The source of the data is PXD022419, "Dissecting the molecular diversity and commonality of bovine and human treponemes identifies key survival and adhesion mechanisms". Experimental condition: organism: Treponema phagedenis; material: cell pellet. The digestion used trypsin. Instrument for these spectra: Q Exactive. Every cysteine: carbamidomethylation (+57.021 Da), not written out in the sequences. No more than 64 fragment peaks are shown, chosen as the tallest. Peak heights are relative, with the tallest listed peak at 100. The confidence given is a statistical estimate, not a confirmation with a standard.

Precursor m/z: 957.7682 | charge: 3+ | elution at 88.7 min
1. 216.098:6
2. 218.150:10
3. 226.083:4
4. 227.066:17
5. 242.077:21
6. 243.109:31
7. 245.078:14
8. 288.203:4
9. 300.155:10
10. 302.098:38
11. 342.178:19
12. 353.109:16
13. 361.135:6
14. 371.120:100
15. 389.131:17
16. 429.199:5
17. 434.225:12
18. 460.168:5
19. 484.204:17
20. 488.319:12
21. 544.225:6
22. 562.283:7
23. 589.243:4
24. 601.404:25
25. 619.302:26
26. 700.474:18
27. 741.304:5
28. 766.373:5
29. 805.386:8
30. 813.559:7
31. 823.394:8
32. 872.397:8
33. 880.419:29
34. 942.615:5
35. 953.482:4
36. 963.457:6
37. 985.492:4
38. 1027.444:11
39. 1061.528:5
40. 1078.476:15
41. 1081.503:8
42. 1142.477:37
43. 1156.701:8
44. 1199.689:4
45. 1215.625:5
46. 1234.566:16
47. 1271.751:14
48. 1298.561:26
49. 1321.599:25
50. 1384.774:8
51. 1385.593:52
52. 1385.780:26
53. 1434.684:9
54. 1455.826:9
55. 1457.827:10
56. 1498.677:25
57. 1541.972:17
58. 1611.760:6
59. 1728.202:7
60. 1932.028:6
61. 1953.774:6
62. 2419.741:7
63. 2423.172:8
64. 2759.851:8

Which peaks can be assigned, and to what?
218.150 = y2 +AK, 434.225 = y4 +SE, 562.283 = y6 +GA, 619.302 = y7 +G, 766.373 = y8 +F, 823.394 = y9 +G, 880.419 = y10 +G, 1027.444 = y11 +M[Oxidation], 1142.477 = y12 +D, 1298.561 = y14 +GV, 1385.593 = y15 +S, 1498.677 = y16 +L, 1611.760 = y17 +L, 245.078 = b2 +[Acetyl]-SD, 302.098 = b3 +G, 389.131 = b4 +S, 589.243 = b6 +IS, 805.386 = y9-H2O, 963.457 = y11-CH4SO, 1078.476 = y12-CH4SO, 1234.566 = y14-CH4SO, 1321.599 = y15-CH4SO, 1434.684 = y16-CH4SO, 227.066 = b2-H2O, 371.120 = b4-H2O, 484.204 = b5-H2O, 361.135 = a4, 216.098 = int(SQ), 300.155 = int(IDA), 429.199 = int(EIDA), 460.168 = int(SQDE)

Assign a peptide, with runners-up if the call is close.
[Acetyl]-SDGSISQDEIDALLSGVDM[Oxidation]GGFGGASEAK (high)
Probable co-eluting peptide: NQVLAQSGTAMLAQANNNTQLVLSLLR/3 at m/z 956.85, with 243.109 = b2, 288.203 = y2, 342.178 = b3, 488.319 = y4, 601.404 = y5, 700.474 = y6, 813.559 = y7, 1156.701 = y10, 1455.826 = y13